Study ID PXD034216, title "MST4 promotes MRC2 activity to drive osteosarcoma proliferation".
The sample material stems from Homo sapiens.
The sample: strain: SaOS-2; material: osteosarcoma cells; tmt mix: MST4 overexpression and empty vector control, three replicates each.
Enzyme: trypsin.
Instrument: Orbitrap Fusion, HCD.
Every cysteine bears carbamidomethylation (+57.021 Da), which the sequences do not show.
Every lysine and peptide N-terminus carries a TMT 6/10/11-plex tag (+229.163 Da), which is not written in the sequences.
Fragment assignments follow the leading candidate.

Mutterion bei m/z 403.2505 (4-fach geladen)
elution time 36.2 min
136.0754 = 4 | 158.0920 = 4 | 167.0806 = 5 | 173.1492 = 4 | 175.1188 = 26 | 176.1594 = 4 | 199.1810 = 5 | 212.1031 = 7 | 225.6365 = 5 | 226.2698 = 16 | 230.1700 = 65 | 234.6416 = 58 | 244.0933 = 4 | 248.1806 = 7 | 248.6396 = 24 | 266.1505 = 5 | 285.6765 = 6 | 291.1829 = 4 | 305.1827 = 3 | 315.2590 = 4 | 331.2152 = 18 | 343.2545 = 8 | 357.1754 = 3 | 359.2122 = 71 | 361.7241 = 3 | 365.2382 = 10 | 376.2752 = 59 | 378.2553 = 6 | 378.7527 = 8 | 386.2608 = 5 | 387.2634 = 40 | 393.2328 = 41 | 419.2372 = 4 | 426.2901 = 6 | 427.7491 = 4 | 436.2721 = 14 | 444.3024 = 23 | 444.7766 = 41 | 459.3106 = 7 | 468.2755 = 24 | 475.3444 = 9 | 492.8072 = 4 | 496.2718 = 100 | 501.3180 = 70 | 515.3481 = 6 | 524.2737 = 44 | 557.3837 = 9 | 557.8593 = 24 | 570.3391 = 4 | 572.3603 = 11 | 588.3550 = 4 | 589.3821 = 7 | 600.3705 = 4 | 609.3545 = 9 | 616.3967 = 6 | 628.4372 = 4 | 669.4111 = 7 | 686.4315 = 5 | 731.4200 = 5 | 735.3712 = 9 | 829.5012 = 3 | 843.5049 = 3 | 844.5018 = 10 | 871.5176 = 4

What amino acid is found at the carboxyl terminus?
R, that is, arginine.

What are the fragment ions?
175.1188 is y1 +R, 387.2634 is y4++ +QLK, 444.7766 is y5++ +D, 501.3180 is y6++ +L, 557.8593 is y7++ +L, 359.2122 is b1 +E, 496.2718 is b2 +H, 248.6396 is b2++, 609.3545 is b3 +L, 305.1827 is b3++, 361.7241 is b4++ +L, 419.2372 is b5++ +D, 158.0920 is y1-NH3, 515.3481 is y2-NH3, 628.4372 is y3-NH3, 378.7527 is y4-NH3++, 871.5176 is y5-NH3, 492.8072 is y6-NH3++, 331.2152 is a1, 468.2755 is a2, 244.0933 is internal DQ, 357.1754 is internal LDQ, 230.1700 is intact tag

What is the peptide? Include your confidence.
{"EHLLDQLKR": "99%"}

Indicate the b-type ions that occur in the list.
b1, b2, b3, b4 and b5.

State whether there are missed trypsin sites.
After K8; 1 in total.

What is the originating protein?
Kinesin-like protein KIF11 (KIF11, P52732), residues 945 to 953.